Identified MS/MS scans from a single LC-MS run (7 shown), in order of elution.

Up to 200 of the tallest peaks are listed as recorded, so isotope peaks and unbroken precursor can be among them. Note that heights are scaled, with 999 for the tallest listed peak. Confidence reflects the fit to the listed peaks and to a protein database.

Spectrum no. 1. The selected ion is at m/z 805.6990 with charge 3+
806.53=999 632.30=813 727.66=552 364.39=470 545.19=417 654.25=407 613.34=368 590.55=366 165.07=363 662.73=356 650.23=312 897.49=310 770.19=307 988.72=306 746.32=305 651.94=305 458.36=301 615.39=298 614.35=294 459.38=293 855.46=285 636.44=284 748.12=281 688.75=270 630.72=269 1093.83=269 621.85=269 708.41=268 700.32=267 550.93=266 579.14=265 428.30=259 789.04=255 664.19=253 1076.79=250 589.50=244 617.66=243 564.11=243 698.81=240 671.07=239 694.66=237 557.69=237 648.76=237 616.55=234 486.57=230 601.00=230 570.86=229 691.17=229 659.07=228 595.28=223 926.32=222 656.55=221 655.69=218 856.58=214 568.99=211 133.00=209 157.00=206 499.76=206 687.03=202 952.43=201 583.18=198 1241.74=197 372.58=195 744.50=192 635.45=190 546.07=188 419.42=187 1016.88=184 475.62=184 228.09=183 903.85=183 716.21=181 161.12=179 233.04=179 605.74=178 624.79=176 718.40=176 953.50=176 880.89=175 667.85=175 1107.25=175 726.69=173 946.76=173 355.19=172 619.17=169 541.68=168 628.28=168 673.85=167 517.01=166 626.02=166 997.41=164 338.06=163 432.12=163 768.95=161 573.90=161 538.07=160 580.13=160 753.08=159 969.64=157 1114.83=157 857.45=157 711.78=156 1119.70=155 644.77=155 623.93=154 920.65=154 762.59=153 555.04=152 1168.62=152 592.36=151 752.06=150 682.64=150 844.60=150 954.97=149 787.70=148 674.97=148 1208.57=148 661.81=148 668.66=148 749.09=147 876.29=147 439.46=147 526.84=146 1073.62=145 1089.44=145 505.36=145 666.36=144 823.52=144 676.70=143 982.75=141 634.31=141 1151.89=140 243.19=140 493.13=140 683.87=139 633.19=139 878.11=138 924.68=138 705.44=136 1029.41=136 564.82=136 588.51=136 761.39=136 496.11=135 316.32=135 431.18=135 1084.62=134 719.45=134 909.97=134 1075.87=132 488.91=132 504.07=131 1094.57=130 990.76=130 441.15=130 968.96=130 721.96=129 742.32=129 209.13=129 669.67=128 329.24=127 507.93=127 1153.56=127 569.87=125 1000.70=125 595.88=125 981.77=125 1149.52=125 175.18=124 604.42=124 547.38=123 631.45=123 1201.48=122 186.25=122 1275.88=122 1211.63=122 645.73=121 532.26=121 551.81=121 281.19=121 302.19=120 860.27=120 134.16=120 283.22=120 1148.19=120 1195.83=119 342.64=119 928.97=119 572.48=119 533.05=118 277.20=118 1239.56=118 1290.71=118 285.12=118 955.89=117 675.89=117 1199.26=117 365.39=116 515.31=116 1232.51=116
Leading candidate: HAETSSGGQAASSQEQARSSPGER
Est. probability: 0.90
Other candidates: none close
Mass error: -2.3 ppm | Explained intensity: 13% | Precursor neutral mass: 2414.075 Da
Annotated peaks:
- 175.18: y(1)
- 209.13: b(2)
- 364.39: b(8)++
- 428.30: b(9)++
- 458.36: y(4)
- 545.19: y(5)
- 546.07: y(5) iso1
- 613.34: b(6)
- 630.72: y(19)+++
- 632.30: y(6)
- 633.19: y(6) iso1
- 650.23: b(14)++
- 666.36: y(12)++
- 748.12: b(23)+++
- 855.46: b(9)
- 997.41: b(11)
- 1084.62: b(12)

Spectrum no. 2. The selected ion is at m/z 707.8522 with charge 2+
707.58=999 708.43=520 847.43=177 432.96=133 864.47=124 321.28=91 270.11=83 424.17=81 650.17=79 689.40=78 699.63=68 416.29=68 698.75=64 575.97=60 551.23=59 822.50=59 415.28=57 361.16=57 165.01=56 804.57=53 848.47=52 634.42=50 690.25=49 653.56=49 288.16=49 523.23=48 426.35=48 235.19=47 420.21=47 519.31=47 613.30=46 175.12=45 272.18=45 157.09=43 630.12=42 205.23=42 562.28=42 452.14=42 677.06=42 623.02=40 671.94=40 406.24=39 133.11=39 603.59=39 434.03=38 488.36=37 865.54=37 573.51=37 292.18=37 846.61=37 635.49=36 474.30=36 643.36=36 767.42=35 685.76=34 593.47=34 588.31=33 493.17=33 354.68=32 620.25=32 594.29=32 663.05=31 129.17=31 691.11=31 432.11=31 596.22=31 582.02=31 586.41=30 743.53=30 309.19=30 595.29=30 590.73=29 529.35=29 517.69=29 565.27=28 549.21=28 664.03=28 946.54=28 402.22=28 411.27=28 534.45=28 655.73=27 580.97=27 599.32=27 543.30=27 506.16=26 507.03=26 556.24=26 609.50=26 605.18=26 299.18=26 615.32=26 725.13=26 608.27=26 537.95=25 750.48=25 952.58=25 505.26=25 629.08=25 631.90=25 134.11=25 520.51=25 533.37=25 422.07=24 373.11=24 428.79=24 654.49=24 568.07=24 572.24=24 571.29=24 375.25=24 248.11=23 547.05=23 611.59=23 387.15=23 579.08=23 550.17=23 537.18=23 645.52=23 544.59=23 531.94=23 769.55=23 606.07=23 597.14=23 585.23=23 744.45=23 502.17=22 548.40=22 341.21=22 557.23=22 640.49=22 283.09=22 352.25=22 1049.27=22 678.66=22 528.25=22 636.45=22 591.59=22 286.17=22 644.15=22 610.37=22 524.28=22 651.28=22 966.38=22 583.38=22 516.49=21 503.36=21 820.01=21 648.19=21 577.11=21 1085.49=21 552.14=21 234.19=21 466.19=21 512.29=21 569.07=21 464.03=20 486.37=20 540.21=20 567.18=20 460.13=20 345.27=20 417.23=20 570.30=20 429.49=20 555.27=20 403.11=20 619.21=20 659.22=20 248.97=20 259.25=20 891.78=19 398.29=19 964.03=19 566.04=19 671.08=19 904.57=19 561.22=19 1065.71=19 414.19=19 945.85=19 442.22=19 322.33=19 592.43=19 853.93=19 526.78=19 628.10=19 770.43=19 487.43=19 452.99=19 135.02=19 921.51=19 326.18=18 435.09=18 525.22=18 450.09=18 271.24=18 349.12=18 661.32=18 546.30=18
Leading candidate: FGSC[+57.0215]VPHTTRPR
Est. probability: 0.99
Other candidates: none close
Mass error: -2.6 ppm | Explained intensity: 9% | Precursor neutral mass: 1413.690 Da
Annotated peaks:
- 175.12: y(1)
- 205.23: b(2)
- 272.18: y(2)
- 292.18: b(3)
- 432.96: y(7)++
- 452.14: b(4)
- 529.35: y(4)
- 551.23: b(5)
- 552.14: b(5) iso1
- 648.19: b(6)
- 698.75: precursor-H2O++
- 767.42: y(6)
- 864.47: y(7)
- 865.54: y(7) iso1

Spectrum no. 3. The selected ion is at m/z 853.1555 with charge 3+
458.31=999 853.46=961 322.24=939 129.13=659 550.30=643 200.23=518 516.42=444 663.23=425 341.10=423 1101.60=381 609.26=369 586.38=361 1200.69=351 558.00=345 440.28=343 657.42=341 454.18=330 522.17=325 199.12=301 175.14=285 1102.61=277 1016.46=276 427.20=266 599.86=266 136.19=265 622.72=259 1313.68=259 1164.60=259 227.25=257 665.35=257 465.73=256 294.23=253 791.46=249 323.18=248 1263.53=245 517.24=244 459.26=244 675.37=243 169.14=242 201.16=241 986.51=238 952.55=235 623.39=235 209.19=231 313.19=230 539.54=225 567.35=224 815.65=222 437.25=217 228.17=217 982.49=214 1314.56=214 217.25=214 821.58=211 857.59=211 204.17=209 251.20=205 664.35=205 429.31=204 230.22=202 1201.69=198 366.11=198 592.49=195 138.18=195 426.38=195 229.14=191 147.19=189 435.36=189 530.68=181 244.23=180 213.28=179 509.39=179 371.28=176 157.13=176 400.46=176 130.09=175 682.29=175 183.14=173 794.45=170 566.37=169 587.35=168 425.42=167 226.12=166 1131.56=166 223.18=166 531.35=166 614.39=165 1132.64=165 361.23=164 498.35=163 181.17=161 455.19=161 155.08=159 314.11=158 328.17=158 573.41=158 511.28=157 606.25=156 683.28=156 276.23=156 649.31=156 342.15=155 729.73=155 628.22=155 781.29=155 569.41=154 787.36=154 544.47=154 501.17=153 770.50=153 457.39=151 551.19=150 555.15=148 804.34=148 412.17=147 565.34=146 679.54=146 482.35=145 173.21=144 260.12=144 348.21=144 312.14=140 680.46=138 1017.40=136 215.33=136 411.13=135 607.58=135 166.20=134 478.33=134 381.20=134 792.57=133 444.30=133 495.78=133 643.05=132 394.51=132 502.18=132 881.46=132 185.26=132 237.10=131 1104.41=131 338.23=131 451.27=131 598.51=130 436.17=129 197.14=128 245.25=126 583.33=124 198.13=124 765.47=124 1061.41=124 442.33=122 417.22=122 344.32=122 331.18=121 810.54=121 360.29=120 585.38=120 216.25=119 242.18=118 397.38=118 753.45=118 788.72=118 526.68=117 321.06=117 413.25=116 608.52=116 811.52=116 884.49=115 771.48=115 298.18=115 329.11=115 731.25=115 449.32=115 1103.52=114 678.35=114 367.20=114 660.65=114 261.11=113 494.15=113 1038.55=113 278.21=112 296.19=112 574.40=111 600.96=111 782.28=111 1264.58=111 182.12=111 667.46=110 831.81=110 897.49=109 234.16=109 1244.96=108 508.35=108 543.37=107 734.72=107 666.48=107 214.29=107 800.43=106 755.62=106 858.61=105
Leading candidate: IAHLDLKPENILVDESLAKPTIK
Est. probability: 0.99
Other candidates: none close
Mass error: -3.1 ppm | Explained intensity: 23% | Precursor neutral mass: 2556.445 Da
Annotated peaks:
- 129.13: y(1)-H2O
- 147.19: y(1)
- 157.13: a(2)
- 260.12: y(2)
- 322.24: b(3)
- 361.23: y(3)
- 417.22: b(4)-H2O
- 435.36: b(4)
- 440.28: y(4)-H2O
- 458.31: y(4)
- 459.26: y(4) iso1
- 550.30: b(5)
- 551.19: b(5) iso1
- 586.38: y(5)
- 587.35: y(5) iso1
- 657.42: y(6)
- 679.54: b(12)++
- 770.50: y(7)
- 791.46: b(7)
- 792.57: b(7) iso1
- 857.59: y(8)
- 858.61: y(8) iso1
- 986.51: y(9) or b(18)++
- 1101.60: y(10)
- 1102.61: y(10) iso1
- 1131.56: b(10)
- 1200.69: y(11)
- 1201.69: y(11) iso1
- 1313.68: y(12)
- 1314.56: y(12) iso1

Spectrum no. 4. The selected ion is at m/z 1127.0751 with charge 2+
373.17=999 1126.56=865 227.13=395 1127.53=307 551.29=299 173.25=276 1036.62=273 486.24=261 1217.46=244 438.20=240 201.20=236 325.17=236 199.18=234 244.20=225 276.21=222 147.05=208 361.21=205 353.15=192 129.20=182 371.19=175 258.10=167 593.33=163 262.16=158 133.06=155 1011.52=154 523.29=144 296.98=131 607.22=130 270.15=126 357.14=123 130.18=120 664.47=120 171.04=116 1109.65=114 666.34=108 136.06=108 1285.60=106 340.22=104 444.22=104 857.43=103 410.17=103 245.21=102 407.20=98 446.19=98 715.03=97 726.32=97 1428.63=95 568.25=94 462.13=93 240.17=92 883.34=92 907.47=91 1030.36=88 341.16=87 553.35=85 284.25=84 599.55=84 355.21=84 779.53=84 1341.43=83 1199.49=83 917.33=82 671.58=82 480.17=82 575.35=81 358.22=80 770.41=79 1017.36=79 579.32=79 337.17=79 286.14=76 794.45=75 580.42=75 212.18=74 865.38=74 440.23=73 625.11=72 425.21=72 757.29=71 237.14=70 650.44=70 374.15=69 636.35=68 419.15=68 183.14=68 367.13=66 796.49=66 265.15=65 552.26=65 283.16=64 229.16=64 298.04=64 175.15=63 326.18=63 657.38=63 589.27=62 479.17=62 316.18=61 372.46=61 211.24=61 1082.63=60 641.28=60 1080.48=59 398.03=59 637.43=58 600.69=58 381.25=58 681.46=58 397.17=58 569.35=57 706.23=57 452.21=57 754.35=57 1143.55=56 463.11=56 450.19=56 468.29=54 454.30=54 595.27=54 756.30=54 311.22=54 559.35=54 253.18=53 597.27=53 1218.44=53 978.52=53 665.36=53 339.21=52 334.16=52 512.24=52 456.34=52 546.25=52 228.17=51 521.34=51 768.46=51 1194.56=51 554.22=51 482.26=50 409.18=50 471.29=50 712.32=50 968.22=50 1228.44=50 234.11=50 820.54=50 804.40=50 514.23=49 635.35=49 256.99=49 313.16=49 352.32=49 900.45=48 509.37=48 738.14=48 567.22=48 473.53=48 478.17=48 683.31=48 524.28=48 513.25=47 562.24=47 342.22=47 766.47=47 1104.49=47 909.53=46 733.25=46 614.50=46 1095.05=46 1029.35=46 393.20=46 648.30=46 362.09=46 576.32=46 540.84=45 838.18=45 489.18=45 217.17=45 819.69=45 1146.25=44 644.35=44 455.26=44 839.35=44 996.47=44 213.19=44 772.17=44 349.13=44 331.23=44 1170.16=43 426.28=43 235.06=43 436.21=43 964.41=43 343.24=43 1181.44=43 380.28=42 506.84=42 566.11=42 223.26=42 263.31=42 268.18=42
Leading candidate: SLC[+57.0215]TYFSDKDPGGLLLLPEK
Est. probability: 0.99
Other candidates: none close
Mass error: -1.9 ppm | Explained intensity: 21% | Precursor neutral mass: 2252.136 Da
Annotated peaks:
- 136.06: Imm-Y
- 147.05: y(1)
- 183.14: b(2)-H2O
- 201.20: b(2)
- 258.10: y(2)-H2O
- 276.21: y(2)
- 355.21: y(3)-H2O
- 361.21: b(3)
- 362.09: b(3) iso1
- 373.17: y(3)
- 374.15: y(3) iso1
- 444.22: b(4)-H2O
- 462.13: b(4)
- 468.29: y(4)-H2O
- 486.24: y(4)
- 597.27: a(5)
- 607.22: b(5)-H2O
- 754.35: b(6)-H2O
- 1036.62: y(10)
- 1199.49: b(10)-H2O
- 1217.46: b(10)
- 1218.44: b(10) iso1
- 1428.63: b(13)

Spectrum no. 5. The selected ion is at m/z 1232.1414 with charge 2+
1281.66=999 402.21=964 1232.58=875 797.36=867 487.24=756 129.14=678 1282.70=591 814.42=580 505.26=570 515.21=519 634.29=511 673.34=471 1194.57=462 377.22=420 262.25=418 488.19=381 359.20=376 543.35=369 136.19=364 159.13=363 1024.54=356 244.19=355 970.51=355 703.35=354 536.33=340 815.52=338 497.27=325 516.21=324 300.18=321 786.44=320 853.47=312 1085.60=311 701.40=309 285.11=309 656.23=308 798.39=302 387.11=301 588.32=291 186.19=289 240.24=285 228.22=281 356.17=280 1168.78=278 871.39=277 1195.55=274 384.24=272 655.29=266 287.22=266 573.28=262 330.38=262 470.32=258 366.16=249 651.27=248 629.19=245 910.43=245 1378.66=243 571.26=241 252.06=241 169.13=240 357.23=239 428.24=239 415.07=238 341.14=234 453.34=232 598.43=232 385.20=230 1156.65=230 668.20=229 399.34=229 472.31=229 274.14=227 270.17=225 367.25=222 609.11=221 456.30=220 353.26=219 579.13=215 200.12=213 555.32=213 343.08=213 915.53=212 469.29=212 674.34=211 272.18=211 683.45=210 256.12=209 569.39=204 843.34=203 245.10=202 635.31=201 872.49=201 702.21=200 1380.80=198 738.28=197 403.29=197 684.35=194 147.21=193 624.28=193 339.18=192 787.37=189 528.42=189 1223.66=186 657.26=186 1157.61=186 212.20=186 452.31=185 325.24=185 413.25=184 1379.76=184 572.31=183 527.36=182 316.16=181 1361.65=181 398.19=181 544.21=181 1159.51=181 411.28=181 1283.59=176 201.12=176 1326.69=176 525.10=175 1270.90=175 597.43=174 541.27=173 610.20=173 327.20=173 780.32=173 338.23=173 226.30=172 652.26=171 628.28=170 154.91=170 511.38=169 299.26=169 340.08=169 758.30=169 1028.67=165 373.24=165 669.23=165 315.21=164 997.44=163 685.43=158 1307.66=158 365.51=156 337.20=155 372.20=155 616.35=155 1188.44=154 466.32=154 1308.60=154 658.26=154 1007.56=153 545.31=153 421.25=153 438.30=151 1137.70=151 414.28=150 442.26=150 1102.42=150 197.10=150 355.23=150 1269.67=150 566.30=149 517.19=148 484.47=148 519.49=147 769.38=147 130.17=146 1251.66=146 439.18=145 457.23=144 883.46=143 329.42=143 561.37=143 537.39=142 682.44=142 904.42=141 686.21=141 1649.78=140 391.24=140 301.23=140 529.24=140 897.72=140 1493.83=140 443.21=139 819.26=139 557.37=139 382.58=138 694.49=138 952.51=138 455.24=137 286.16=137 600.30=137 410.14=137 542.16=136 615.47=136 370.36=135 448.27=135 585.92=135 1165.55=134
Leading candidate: KGTDLWLGVDALGLNIYEKDDK
Est. probability: 0.99
Other candidates: none close
Mass error: -0.4 ppm | Explained intensity: 34% | Precursor neutral mass: 2462.268 Da
Annotated peaks:
- 129.14: y(1)-H2O
- 136.19: Imm-Y
- 147.21: y(1)
- 159.13: Imm-W
- 169.13: b(2)-NH3
- 186.19: b(2)
- 262.25: y(2)
- 270.17: b(3)-NH3
- 287.22: b(3)
- 377.22: y(3)
- 384.24: b(4)-H2O
- 402.21: b(4)
- 403.29: b(4) iso1
- 487.24: a(5) or y(4)-H2O
- 497.27: b(5)-H2O
- 505.26: y(4)
- 515.21: b(5)
- 634.29: y(5)
- 635.31: y(5) iso1
- 673.34: a(6)
- 701.40: b(6)
- 780.32: y(6)-NH3
- 786.44: a(7)
- 797.36: y(6)
- 798.39: y(6) iso1
- 814.42: b(7)
- 815.52: b(7) iso1
- 853.47: b(8)-H2O
- 871.39: b(8)
- 910.43: y(7)
- 952.51: b(9)-H2O
- 970.51: b(9)
- 1024.54: y(8)
- 1085.60: b(10)
- 1137.70: y(9)
- 1156.65: b(11)
- 1157.61: b(11) iso1
- 1194.57: y(10)
- 1195.55: y(10) iso1
- 1251.66: b(12)-H2O
- 1269.67: b(12)
- 1307.66: y(11)
- 1308.60: y(11) iso1
- 1326.69: b(13)
- 1361.65: y(12)-NH3
- 1378.66: y(12)
- 1379.76: y(12) iso1
- 1493.83: y(13)
- 1649.78: y(15)

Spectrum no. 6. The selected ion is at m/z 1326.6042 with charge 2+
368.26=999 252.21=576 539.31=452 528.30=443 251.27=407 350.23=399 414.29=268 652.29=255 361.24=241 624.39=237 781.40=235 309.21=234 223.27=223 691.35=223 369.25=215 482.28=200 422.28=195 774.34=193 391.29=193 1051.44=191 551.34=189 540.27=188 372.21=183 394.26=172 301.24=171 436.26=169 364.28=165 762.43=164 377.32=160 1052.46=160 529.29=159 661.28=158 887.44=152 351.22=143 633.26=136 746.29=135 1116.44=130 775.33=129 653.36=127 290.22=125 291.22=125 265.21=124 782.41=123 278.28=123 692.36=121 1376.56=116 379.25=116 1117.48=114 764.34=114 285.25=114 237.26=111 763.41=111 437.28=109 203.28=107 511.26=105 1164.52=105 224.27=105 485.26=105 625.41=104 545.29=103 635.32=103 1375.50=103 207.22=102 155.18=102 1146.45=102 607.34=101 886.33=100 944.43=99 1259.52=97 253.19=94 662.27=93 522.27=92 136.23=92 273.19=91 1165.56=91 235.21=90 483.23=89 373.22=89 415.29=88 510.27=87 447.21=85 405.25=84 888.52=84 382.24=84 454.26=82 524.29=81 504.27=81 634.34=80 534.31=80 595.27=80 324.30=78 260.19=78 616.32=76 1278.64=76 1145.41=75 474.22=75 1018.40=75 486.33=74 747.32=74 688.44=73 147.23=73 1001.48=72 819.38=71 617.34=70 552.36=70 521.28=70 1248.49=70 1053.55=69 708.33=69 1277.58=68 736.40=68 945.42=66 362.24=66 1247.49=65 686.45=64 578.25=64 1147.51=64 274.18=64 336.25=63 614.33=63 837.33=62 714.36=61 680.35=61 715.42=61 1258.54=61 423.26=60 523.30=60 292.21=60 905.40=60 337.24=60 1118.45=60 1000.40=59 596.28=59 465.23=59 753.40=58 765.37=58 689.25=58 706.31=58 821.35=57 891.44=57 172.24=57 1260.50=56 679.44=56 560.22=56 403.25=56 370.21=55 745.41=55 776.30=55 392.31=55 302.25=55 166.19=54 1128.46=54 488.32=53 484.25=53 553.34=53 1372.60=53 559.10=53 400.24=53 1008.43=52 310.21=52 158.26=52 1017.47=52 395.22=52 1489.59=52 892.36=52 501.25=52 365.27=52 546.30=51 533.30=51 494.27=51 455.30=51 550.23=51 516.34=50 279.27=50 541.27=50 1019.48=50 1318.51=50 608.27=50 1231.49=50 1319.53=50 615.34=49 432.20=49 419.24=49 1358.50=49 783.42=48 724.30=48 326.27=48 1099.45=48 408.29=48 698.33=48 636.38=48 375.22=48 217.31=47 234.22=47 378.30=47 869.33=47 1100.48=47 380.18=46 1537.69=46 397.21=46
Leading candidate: MVHNGIEYGDMQLIC[+57.0215]EAYHLMK
Est. probability: 0.99
Other candidates: none close
Mass error: -2.5 ppm | Explained intensity: 36% | Precursor neutral mass: 2651.194 Da
Annotated peaks:
- 136.23: Imm-Y
- 147.23: y(1)
- 260.19: y(2)-H2O
- 278.28: y(2)
- 350.23: b(3)-H2O
- 368.26: b(3)
- 369.25: b(3) iso1
- 391.29: y(3)
- 392.31: y(3) iso1
- 454.26: a(4)
- 465.23: b(4)-NH3
- 482.28: b(4)
- 483.23: b(4) iso1
- 510.27: y(4)-H2O
- 511.26: a(5) or y(4)-NH3
- 521.28: b(5)-H2O
- 522.27: b(5)-NH3
- 528.30: y(4)
- 529.29: y(4) iso1
- 539.31: b(5)
- 540.27: b(5) iso1
- 624.39: a(6)
- 635.32: b(6)-NH3
- 636.38: b(6)-NH3 iso1
- 652.29: b(6)
- 653.36: b(6) iso1
- 691.35: y(5)
- 692.36: y(5) iso1
- 745.41: y(6)-NH3
- 753.40: a(7)
- 762.43: y(6)
- 764.34: b(7)-NH3
- 765.37: b(7)-NH3 iso1
- 781.40: b(7)
- 782.41: b(7) iso1
- 891.44: y(7)
- 944.43: b(8)
- 945.42: b(8) iso1
- 1001.48: b(9)
- 1051.44: y(8)
- 1052.46: y(8) iso1
- 1099.45: b(10)-NH3
- 1116.44: b(10)
- 1117.48: b(10) iso1
- 1164.52: y(9)
- 1165.56: y(9) iso1
- 1247.49: b(11)
- 1277.58: y(10)

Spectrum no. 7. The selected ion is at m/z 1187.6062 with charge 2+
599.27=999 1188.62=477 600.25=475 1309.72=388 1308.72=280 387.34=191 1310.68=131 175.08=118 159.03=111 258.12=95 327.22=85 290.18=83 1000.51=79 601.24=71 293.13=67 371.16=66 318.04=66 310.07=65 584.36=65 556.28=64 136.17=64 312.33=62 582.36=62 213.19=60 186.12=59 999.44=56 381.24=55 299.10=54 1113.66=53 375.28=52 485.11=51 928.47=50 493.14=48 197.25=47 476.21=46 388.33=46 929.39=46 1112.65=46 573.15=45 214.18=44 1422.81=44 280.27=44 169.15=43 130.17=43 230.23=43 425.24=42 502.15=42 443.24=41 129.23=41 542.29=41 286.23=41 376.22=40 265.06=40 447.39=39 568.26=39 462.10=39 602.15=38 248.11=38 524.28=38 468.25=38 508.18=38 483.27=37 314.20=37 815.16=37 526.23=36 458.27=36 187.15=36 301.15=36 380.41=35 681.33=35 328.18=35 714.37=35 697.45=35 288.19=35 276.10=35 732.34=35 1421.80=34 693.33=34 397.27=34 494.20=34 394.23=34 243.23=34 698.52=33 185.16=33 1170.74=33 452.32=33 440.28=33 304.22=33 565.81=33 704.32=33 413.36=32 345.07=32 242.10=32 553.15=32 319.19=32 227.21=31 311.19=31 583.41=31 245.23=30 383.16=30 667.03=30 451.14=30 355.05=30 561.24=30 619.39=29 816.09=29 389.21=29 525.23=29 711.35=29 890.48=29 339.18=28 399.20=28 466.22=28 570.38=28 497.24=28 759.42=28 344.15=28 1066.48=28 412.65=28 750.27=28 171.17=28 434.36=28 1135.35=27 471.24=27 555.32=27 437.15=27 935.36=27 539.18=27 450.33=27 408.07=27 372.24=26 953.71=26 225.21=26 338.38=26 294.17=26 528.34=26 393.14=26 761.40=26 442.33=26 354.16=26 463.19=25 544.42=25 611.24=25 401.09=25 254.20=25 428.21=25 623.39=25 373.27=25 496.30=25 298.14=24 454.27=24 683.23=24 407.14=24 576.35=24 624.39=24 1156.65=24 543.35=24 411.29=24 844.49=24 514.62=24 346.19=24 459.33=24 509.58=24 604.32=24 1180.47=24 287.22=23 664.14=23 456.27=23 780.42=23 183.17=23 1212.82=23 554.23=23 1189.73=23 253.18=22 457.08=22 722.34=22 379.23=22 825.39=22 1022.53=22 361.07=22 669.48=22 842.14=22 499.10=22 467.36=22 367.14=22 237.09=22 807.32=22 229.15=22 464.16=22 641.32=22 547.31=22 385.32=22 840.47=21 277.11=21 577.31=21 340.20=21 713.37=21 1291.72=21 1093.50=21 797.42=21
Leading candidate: MWGTYEGQLPVLAITDPDVIR
Est. probability: 0.99
Other candidates: none close
Mass error: -2.5 ppm | Explained intensity: 28% | Precursor neutral mass: 2373.198 Da
Annotated peaks:
- 159.03: Imm-W
- 175.08: y(1)
- 288.19: y(2)
- 290.18: a(2)
- 318.04: b(2)
- 387.34: y(3)
- 388.33: y(3) iso1
- 476.21: b(4)
- 599.27: y(5)
- 600.25: y(5) iso1
- 714.37: y(6)
- 750.27: b(6)-H2O
- 807.32: b(7)-H2O
- 825.39: b(7)
- 928.47: y(8)
- 935.36: b(8)-H2O
- 999.44: y(9)
- 1066.48: b(9)
- 1308.72: y(12)
- 1421.80: y(13)

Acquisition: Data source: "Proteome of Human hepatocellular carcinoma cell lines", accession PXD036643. The sample analysed here came from Homo sapiens. The sample: run type: fraction series; strain: HCCLM3; material: cultured cells; health: hepatocellular carcinoma; medium: DMEM with 10% fetal bovine serum; extract: whole-cell lysate tryptic peptides, high-pH reversed-phase fractionated; fraction: 6. Peptides were generated by digestion with trypsin. Fragment spectra were generated by HCD and measured on Q Exactive HF. The fragment scans are low resolution (about ±0.5 m/z).